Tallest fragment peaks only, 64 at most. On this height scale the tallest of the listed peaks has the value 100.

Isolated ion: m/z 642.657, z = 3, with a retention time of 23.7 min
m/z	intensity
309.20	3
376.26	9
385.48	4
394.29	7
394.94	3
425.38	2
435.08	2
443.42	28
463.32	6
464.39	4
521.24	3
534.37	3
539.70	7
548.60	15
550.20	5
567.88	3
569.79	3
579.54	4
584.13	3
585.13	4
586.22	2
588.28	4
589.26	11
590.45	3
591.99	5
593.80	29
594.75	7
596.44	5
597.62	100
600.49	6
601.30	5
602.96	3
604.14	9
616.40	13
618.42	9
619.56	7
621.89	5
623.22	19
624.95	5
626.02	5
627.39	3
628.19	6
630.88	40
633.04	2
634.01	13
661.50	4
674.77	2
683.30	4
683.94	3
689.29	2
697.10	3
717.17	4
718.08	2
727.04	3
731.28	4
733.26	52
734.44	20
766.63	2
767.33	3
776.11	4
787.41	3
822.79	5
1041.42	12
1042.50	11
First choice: (+229.16)-VTSSEPPNPAS(+79.97)SSK(+229.16) 85% or (+229.16)-VTSSEPPNPASS(+79.97)SK(+229.16) 10%
Too few site-determining ions to place the modification firmly.
Mods: a TMT 6/10/11-plex tag on the N-terminus, phosphorylation on S11 and a TMT 6/10/11-plex tag on K14 | Chemical formula: C73[13C]8H135N18[15N]2O31P | Cleavages seen: 7 of 13 | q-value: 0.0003 | Protein match: UBX domain-containing protein 4 (UBXN4, Q92575) | Location: 446-459 | Order not fixed by the main ion series: V1-S4, P6-N8, P9-A10
Ions assigned, assuming the first: 376.26 -> y1, 443.42 -> y6²⁺, 463.32 -> y2, 548.60 -> y8²⁺ or y9-H3PO4²⁺, 550.20 -> y3, 597.62 -> y9²⁺, 604.14 -> b4, 717.17 -> y4, 718.08 -> y4 iso1, 733.26 -> b5, 734.44 -> b5 iso1, 787.41 -> y6-H3PO4, 1041.42 -> b8

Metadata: The biological material was derived from Homo sapiens. Conditions of this sample: strain: HEK293T; material: cells; extract: phosphopeptide enrichment (Fe-NTA); fraction: 5. Digestion enzyme: trypsin. The measurements used Orbitrap Fusion Lumos as the mass spectrometer and CID for fragmentation. Fragments were measured at unit resolution, so match them within 0.5 m/z.